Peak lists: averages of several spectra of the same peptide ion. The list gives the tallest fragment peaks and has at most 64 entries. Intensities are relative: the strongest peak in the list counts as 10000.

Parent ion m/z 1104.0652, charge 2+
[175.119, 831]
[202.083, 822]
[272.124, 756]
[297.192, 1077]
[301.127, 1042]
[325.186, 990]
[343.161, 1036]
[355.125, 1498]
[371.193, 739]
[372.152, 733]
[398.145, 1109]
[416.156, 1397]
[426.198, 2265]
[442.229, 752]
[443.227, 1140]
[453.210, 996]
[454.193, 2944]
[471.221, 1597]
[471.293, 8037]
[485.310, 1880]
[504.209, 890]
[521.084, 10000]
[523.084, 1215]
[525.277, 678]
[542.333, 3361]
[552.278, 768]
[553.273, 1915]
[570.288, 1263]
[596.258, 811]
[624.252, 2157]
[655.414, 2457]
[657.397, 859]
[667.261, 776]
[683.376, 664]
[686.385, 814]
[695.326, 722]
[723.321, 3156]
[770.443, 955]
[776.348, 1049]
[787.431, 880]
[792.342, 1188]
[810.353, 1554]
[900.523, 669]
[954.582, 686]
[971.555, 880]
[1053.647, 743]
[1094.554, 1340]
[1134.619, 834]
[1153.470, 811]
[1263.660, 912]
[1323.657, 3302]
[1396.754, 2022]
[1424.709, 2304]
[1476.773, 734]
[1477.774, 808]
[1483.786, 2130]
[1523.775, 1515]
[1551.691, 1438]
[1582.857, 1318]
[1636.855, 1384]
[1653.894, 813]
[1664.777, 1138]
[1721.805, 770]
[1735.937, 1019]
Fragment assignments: 272.124 int(DGV) | 325.186 int(PGGL) | 343.161 int(ADGV) | 355.125 b4-17 | 371.193 int(DGVV) | 372.152 b4 | 443.227 a5 | 453.210 b5-18 | 454.193 b5-17 | 471.221 b5 | 471.293 y5 | 552.278 b6-18 | 570.288 b6 | 657.397 y7 | 683.376 b7
Interpretation: QADGVVIVTPEYN[Deamidated]YSVPGGLK
Match confidence: 90%
Mods: deamidation on N13 | Calculated monoisotopic mass: 2206.1158 Da | Matched intensity: 25% | Backbone bonds with an ion: 6 of 20 | Order not shown by the fragments: Q1-G4, V8-Y14, S15-V16, P17-K21

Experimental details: The sample was taken from Escherichia coli. Ion dissociation was performed by HCD.